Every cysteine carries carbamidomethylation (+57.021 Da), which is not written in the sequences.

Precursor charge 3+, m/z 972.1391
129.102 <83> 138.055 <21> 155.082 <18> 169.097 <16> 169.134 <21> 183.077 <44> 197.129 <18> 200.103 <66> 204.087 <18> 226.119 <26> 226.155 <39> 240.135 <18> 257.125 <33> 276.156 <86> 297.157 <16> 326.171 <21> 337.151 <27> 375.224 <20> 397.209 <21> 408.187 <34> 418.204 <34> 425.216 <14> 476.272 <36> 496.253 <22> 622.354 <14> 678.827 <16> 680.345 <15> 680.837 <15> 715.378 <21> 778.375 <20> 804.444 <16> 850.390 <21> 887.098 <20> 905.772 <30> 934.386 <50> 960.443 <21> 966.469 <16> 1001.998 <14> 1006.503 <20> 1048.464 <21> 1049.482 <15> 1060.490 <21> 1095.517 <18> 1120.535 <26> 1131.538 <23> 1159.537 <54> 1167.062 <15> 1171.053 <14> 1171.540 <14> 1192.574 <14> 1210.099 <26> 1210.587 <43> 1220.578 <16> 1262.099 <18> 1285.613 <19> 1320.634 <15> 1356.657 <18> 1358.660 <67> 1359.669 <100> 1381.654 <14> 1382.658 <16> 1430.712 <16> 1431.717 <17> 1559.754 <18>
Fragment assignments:
int. GP: 155.082
int. PA: 169.097
int. PV-CO: 169.134
b(2)-NH3: 183.077
int. PV: 197.129
b(2): 200.103
int. GPA: 226.119
int. PK: 226.155
int. PAA: 240.135
b(3): 257.125
y(2): 276.156
int. GPAA: 297.157
int. PVE: 326.171
b(4)-NH3: 337.151
y(3): 375.224
int. PVEA: 397.209
b(5)-NH3: 408.187
b(5): 425.216
y(4): 476.272
b(6): 496.253
int. PKPVEA: 622.354
y(13)++: 680.345
b(16)++: 778.375
y(7): 804.444
y(27)+++: 905.772
b(10): 934.386
prec-NH3+++: 966.469
y(9): 1006.503
y(10): 1120.535
a(12): 1131.538
b(12): 1159.537
y(23)++: 1210.099
b(26)-NH3++: 1262.099
y(26)-H2O++: 1320.634
y(13): 1359.669
y(14): 1430.712
y(14) isotope: 1431.717
y(15): 1559.754
Call: AQGPAASAEEPKPVEAPAANSDQTVTVKE, carrying a sodium ion in place of a proton (+21.982 Da) at an undetermined site (confidence 0.90)
Source protein: Brain acid soluble protein 1 (BASP1, P80723)

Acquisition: The origin of the sample is Homo sapiens. Sample details: material: lens fiber cells; extract: urea-insoluble fraction. Protease used: trypsin. The mass spectrometer used was Q Exactive, with HCD as the fragmentation method.